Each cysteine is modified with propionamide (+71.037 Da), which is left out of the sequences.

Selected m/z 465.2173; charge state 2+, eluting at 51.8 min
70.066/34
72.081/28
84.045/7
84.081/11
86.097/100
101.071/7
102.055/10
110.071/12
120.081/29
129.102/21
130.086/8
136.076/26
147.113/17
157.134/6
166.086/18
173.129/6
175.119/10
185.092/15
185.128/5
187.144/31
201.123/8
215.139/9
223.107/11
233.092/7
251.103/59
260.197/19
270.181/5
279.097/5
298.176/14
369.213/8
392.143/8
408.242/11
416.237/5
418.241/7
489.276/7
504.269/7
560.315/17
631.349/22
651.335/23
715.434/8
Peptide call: DYFEDLK, confident
Mods: none | Chemical formula: C43H60N8O15 | Calculated mass: 928.4178 Da | Matched intensity: 53% | Bonds covered: 4 of 6 | Protein: PGM2 protein (PGM2, A6QQ11) | Taxon: Bos taurus
Peaks accounted for: imm L/I 86.10 | a2 251.10 | imm F 120.08 | imm Y 136.08 | y5 651.34 | y1-H2O 129.10 | y2 260.20 | y1 147.11 | imm K-NH3 84.08 | imm E 102.06 | y1-NH3 130.09 | internal-FED 392.14 | y4 504.27 | imm E-H2O 84.05 | b2 279.10

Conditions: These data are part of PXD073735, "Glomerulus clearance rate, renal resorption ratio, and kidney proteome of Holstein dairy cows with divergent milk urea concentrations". The sample was taken from Bos taurus. Sample conditions: strain: German Holstein; material: kidney cortex and medulla; medium: total mixed ration, 15% crude protein. Enzyme used for proteolysis: trypsin. Data were collected on Q Exactive HF.